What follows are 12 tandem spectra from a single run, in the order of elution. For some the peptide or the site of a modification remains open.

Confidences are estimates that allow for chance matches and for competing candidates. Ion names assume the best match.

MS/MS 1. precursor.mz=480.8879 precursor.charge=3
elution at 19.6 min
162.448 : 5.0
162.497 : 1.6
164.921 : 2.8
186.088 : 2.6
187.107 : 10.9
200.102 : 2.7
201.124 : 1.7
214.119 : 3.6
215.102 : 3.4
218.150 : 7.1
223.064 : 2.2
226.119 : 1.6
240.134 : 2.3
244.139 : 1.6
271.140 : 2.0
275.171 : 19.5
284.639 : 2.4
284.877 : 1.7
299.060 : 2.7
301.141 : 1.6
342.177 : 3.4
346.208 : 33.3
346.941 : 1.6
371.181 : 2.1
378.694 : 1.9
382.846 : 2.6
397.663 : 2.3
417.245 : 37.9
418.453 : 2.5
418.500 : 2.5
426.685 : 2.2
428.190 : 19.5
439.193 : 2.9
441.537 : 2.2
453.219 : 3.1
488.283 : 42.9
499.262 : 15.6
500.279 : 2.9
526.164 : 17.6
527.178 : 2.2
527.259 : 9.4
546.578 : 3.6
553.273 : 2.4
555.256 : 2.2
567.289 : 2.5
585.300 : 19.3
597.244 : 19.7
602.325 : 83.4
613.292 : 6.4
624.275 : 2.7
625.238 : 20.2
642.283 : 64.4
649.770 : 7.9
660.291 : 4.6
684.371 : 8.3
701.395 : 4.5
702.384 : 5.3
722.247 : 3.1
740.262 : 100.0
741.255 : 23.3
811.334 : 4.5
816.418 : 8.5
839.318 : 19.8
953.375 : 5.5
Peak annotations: 218.150 is y2, 275.171 is y3, 346.208 is y4, 417.245 is y5, 488.283 is y6, 602.325 is y7, 701.395 is y8, 816.418 is y9, 244.139 is b2, 526.164 is b4, 625.238 is b5, 740.262 is b6, 839.318 is b7, 953.375 is b8, 201.124 is y2-NH3, 585.300 is y7-NH3, 684.371 is y8-NH3, 428.190 is b4-H3PO4, 527.259 is b5-H3PO4, 642.283 is b6-H3PO4, 722.247 is b6-H2O, 371.181 is b7-H3PO4^2+, 811.334 is a7, 186.088 is int. NA, 187.107 is int. DV-CO, 200.102 is int. AAG, 214.119 is int. VN, 215.102 is int. DV, 271.140 is int. AAAG
Call: SRS(+79.97)DVDVNAAAGAK [0.90]; alternatively S(+79.97)RSDVDVNAAAGAK [0.10]
Modified residues: phosphorylation on S3 | Calculated mass: 1439.6406 Da | Matched intensity: 79% | Residues the ladder does not order: S1-R2, S3-D4, A13-K14

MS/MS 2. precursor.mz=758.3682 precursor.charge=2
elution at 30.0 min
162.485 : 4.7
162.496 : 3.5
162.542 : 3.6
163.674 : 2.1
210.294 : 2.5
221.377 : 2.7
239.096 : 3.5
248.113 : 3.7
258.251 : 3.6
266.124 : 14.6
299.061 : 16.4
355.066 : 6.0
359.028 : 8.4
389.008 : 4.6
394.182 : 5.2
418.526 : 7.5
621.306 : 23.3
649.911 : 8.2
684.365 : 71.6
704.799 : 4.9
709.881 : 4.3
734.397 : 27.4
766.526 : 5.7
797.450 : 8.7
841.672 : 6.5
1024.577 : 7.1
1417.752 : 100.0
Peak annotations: 266.124 is b3, 394.182 is b4, 621.306 is b6, 734.397 is b7, 684.365 is y8-H3PO4, 797.450 is y9-H3PO4, 1024.577 is y11-H3PO4, 248.113 is b3-H2O
Call: GAHQNIIPAS(+79.97)TGAAK [0.55]; alternatively GAHQNIIPAST(+79.97)GAAK [0.35]

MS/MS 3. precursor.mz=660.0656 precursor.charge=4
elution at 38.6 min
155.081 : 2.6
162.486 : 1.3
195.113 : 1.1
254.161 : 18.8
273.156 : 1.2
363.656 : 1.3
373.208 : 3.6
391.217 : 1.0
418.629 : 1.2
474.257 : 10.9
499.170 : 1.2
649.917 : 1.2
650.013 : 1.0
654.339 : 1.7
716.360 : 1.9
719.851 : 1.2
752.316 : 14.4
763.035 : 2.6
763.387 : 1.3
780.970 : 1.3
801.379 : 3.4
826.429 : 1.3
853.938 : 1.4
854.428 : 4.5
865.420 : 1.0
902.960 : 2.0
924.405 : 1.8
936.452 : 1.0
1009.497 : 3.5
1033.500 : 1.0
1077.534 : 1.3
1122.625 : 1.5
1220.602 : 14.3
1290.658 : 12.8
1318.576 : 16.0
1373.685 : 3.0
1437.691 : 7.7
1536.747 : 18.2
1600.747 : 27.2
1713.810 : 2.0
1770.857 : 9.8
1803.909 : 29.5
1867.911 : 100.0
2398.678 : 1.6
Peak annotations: 273.156 is y5^2+, 716.360 is y8, 1077.534 is y11, 1290.658 is y13, 1437.691 is y14, 1600.747 is y15, 1713.810 is y16, 1770.857 is y17, 1867.911 is y18, 1033.500 is y20^2+, 254.161 is b2, 391.217 is b3, 924.405 is b8, 1373.685 is y14-CH4SO, 1536.747 is y15-CH4SO, 1803.909 is y18-CH4SO, 373.208 is b3-H2O, 474.257 is b4-H3PO4, 752.316 is b6-H2O, 826.429 is b8-H3PO4, 155.081 is int. PG
Call: RPHT(+79.97)PTPGIYM(+15.99)GRPTYGGGPSVSR [0.98]
Modified residues: phosphorylation on T4 and oxidation on M11 | Calculated mass: 2636.2319 Da | Matched intensity: 80% | Residues the ladder does not order: R1-P2, P5-T6, G12-R13, P14-Y16, P20-R24

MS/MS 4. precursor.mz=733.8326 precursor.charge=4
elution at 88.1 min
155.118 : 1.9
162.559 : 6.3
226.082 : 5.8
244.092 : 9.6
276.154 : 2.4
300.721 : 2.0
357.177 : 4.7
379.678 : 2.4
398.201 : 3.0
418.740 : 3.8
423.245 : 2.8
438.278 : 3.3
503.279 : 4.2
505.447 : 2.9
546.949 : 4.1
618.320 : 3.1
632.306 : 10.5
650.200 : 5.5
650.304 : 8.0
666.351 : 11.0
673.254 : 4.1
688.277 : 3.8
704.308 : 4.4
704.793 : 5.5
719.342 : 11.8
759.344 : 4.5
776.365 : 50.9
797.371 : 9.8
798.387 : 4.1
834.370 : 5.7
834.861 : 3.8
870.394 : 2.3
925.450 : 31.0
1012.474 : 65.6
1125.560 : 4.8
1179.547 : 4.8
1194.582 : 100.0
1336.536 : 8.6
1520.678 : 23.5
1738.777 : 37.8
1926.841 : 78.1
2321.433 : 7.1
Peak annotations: 632.306 is y6, 719.342 is y7, 776.365 is y8, 673.254 is b6, 1336.536 is b12, 704.308 is b13^2+, 1520.678 is b14, 834.370 is b15^2+, 1738.777 is b16, 1926.841 is b18, 759.344 is y8-NH3, 379.678 is y8-H2O^2+, 1179.547 is y23-NH3^2+
Call: FSHDADPEVSHNAIFAMGMVGSGTNNAR [0.90]
Modified residues: none | Calculated mass: 2931.3028 Da | Matched intensity: 43% | Residues the ladder does not order: F1-D6, P7-N12, M17-G18, M19-V20, G23-R28

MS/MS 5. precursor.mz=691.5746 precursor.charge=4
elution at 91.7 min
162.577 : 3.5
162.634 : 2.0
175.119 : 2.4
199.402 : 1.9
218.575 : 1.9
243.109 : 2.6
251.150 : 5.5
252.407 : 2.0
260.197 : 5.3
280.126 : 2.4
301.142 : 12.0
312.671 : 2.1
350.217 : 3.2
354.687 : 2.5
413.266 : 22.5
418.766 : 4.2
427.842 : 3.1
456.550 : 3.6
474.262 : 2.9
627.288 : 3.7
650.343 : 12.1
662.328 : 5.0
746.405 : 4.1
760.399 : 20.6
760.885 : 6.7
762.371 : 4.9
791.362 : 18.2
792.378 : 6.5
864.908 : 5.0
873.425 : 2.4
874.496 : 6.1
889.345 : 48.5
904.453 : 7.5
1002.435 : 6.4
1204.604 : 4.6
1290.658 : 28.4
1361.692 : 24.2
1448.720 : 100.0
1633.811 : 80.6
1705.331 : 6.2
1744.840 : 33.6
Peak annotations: 260.197 is y2, 874.496 is y7, 1290.658 is y11, 1361.692 is y12, 1448.720 is y13, 1633.811 is y15, 251.150 is b2, 350.217 is b3, 889.345 is b7, 1002.435 is b8, 1744.840 is y16-NH3, 662.328 is b6-H3PO4, 791.362 is b7-H3PO4, 904.453 is b8-H3PO4, 243.109 is int. QN
Call: IHVS(+79.97)DQELQNASASVDDSRLEELK [0.90]
Modified residues: phosphorylation on S4 | Calculated mass: 2762.2760 Da | Matched intensity: 72% | Residues the ladder does not order: I1-H2, S4-E7, N10-A11, S14-D17, S18-E22, L23-K24

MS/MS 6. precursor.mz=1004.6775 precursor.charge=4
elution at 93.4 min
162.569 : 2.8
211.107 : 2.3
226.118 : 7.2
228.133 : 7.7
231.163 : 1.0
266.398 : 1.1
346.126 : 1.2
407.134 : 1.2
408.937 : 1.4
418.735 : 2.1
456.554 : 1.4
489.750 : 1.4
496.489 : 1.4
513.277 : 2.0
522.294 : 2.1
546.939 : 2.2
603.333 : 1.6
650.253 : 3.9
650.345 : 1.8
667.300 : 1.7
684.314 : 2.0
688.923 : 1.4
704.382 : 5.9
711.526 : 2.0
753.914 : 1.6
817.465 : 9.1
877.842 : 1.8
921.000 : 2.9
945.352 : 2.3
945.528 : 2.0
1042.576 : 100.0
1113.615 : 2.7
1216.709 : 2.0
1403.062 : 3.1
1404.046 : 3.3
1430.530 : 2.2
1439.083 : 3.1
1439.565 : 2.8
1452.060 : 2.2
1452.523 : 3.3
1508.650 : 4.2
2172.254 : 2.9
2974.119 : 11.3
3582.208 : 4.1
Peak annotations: 603.333 is y5, 704.382 is y6, 817.465 is y7, 945.528 is y8, 1042.576 is y9, 1113.615 is y10, 228.133 is b2, 921.000 is b22^3+, 1452.060 is b24^2+, 2974.119 is b25, 513.277 is y9-NH3^2+, 211.107 is b2-NH3, 1403.062 is b24-H3PO4^2+, 226.118 is int. PQ, 346.126 is int. ETD
Call: VQEEEEEEDDDYRGHYS(+79.97)PQETDAAAPQLTEDLVK [0.50]; alternatively VQEEEEEEDDDYRGHYSPQET(+79.97)DAAAPQLTEDLVK [0.05]

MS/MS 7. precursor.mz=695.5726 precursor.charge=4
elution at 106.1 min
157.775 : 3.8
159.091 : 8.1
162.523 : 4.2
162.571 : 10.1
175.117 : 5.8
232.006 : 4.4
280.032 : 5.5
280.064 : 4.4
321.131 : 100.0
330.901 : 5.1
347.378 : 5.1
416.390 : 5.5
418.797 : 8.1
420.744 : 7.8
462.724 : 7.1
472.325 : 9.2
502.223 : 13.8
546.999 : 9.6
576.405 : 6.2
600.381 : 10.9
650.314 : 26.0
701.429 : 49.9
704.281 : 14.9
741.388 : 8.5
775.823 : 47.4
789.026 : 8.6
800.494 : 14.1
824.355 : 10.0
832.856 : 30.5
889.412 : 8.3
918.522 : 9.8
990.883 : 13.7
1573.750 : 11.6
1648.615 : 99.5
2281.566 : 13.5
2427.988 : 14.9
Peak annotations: 175.117 is y1, 472.325 is y4, 600.381 is y5, 701.429 is y6, 800.494 is y7, 462.724 is b7^2+, 1648.615 is b13, 1573.750 is y14-H2O, 775.823 is b13-H3PO4^2+, 824.355 is b14-H3PO4^2+
Call: GYFEDRRPS(+79.97)ANC(+57.02)DPYAVTQALIR [0.85]
Modified residues: phosphorylation on S9 and carbamidomethylation on C12 | Calculated mass: 2778.2585 Da | Matched intensity: 43% | Residues the ladder does not order: G1-R7, P8-D13, P14-A16, A20-I22

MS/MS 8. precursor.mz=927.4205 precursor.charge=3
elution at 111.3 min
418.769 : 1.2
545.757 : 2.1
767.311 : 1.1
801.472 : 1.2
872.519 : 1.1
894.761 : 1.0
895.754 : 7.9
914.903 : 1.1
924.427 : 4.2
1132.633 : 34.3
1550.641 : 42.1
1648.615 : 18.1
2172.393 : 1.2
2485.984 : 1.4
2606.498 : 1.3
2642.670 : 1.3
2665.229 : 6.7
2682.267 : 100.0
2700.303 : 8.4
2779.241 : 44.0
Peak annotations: 801.472 is y7, 872.519 is y8, 1132.633 is y10, 924.427 is b7, 767.311 is b12^2+, 1648.615 is b13, 545.757 is b9-H3PO4^2+, 1550.641 is b13-H3PO4, 894.761 is p-H3PO4^3+
Call: GYFEDRRPS(+79.97)ANC(+57.02)DPYAVTEALIR [0.90]
Modified residues: phosphorylation on S9 and carbamidomethylation on C12 | Calculated mass: 2779.2425 Da | Matched intensity: 38% | Residues the ladder does not order: G1-R7, P8-C12, P14-Y15, V17-R23

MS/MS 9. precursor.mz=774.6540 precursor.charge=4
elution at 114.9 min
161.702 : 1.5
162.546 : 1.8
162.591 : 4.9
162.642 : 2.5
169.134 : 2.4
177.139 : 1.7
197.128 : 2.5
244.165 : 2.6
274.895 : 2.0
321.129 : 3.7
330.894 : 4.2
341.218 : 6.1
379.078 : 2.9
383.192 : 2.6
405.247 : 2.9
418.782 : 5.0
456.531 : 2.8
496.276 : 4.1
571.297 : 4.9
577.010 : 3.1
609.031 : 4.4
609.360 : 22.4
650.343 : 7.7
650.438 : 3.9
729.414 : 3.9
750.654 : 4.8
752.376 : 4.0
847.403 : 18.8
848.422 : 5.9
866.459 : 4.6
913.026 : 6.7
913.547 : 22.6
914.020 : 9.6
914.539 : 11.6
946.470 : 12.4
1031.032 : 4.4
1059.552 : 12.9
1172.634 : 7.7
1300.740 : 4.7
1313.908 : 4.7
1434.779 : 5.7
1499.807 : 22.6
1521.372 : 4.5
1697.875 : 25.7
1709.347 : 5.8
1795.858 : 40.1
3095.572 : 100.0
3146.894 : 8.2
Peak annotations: 244.165 is y2, 341.218 is y3, 729.414 is y7, 866.459 is y8, 1434.779 is y14, 1795.858 is y17, 571.297 is b6, 847.403 is b8, 946.470 is b9, 1059.552 is b10, 1172.634 is b11, 1300.740 is b12, 1697.875 is y17-H3PO4, 3095.572 is p, 383.192 is int. TSPP
Call: RASGQAFEVILKPPS(+79.97)PVSDVAHSITSPPK [0.80]; alternatively RASGQAFEVILKPPSPVS(+79.97)DVAHSITSPPK [0.05]

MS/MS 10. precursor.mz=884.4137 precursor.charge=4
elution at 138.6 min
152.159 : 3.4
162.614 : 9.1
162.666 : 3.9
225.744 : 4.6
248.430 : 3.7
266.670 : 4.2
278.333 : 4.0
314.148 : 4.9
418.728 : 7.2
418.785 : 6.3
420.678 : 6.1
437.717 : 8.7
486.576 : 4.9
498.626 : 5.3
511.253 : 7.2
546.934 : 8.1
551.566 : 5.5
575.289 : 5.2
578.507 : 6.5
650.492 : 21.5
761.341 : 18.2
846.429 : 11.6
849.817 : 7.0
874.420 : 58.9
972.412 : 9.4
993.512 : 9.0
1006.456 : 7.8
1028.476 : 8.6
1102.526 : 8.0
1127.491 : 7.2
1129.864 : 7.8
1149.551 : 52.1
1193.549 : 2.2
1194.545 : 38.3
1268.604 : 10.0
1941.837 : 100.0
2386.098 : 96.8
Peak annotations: 1941.837 is y17, 2386.098 is y21, 1193.549 is y21^2+, 1129.864 is y29^3+, 761.341 is b6, 874.420 is b7, 437.717 is b7^2+, 511.253 is b8^2+, 1149.551 is b9, 575.289 is b9^2+, 846.429 is a7
Call: FRC(+57.02)PEALFQPSFLGMESC(+57.02)GIHETTFNSIMK [0.60]

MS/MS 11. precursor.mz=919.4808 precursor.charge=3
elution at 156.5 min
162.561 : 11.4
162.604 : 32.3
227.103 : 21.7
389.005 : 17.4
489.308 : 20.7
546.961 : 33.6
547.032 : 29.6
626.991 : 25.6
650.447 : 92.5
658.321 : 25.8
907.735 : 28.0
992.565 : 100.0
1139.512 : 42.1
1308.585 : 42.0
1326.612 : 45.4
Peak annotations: 489.308 is y5, 992.565 is y10, 1326.612 is b13, 1308.585 is b13-H2O
Call: NDANPATHAFVTSPEIVTAFAIAGTLK [0.60]

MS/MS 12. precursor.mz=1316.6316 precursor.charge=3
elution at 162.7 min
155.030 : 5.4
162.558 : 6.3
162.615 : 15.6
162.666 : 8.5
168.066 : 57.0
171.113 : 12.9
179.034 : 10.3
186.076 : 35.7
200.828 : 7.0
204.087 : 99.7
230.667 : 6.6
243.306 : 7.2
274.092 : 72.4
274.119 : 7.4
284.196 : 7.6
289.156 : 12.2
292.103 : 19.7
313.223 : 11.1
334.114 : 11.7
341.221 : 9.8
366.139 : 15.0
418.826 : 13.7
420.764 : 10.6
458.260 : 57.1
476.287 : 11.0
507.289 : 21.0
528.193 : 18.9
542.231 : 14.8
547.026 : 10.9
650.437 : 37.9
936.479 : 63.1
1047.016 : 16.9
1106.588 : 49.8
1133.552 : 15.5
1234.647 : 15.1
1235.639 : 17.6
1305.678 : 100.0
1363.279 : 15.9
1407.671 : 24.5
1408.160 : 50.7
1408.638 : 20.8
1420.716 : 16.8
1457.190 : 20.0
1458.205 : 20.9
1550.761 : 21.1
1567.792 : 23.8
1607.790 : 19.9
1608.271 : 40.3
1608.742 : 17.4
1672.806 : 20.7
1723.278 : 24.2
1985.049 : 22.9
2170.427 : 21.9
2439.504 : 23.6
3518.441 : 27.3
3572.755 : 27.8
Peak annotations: 507.289 is y4, 936.479 is y8, 1106.588 is y10, 1234.647 is y12, 1305.678 is y13, 1420.716 is y14, 1567.792 is y15, 1047.016 is y20^2+, 1407.671 is y27^2+, 1457.190 is y28^2+, 1607.790 is y31^2+, 171.113 is b2, 284.196 is b3, 341.221 is b4, 1550.761 is y15-NH3, 313.223 is a4
Call: GILGYTEDSVVSSDFIGDTHSSIFDAGAGISLNDNFVK [0.90]
Modified residues: none | Calculated mass: 3946.8749 Da | Matched intensity: 32% | Residues the ladder does not order: G1-I2, Y5-E7, D8-V10, S12-D18, T19-I23, G27-A28, G29-I30, S31-D34, N35-K38

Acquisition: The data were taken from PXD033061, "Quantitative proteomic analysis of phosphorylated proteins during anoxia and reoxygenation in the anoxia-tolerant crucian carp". The sample material stems from Carassius carassius. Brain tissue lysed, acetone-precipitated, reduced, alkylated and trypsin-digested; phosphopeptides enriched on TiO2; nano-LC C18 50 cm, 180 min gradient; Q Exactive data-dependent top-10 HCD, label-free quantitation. Proteins were subjected to digestion with trypsin. The experiment used Q Exactive as its mass spectrometer.